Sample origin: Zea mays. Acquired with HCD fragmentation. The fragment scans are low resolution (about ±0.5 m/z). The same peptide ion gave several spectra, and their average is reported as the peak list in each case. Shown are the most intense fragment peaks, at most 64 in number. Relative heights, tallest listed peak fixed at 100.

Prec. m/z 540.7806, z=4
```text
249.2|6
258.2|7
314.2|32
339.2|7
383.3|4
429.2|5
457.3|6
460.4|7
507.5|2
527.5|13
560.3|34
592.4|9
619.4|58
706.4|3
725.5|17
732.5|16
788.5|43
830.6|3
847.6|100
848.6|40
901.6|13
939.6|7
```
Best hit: KLDVYIDVPDTIDITHM[Oxidation]R
Confidence in the match: 90%
Modifications: oxidation on M17
Calculated mass: 2159.0933 Da
Matched intensity: 73%
Order not fixed by the main ion series: K1-Y5, V8-T11, D13-I14, T15-R18
Ions assigned:
- 339.2: b3-H2O
- 560.3: y4
- 619.4: b5
- 732.5: b6
- 788.5: y6
- 830.6: b7-NH3
- 847.6: b7
- 848.6: b7 M+1
- 901.6: y7